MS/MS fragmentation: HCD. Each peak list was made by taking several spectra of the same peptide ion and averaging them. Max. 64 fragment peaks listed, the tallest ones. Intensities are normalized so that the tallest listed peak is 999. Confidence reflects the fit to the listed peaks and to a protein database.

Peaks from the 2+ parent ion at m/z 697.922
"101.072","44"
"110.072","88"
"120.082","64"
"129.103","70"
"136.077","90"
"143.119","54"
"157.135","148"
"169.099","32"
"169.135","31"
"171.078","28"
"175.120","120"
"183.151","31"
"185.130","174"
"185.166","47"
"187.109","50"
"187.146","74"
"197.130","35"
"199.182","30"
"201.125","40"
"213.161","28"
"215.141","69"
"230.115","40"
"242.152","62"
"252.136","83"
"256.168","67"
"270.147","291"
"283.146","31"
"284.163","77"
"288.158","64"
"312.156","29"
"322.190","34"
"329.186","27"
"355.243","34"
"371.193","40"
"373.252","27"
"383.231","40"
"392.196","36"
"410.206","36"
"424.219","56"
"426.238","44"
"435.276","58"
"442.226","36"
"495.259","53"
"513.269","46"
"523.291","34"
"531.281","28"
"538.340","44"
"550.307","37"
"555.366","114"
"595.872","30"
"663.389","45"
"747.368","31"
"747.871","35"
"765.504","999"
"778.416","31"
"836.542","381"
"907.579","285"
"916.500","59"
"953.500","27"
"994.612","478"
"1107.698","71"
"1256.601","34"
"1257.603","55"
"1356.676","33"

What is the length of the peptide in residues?
The peptide has 14 residues.

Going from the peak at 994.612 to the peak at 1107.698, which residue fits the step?
Spacing 113.086 -> leucine or isoleucine (L/I), residue mass 113.084.

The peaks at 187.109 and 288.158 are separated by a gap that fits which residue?
A difference of 101.049 is observed; it matches threonine (T), residue mass 101.048.

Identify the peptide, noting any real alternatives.
VSTLSAAPLPLGLR (confidence 99%)

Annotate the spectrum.
169.099 b2-H2O, 175.120 y1, 187.109 b2, 187.146 internal TL-CO, 197.130 internal TL-H2O, 201.125 internal LS, 215.141 internal TL, 230.115 internal SAA, 270.147 b3-H2O, 288.158 b3, 383.231 b4-H2O, 538.340 y5-NH3, 555.366 y5, 595.872 y12-H2O++, 765.504 y7, 836.542 y8, 907.579 y9, 994.612 y10, 1107.698 y11

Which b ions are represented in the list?
b2 and b3.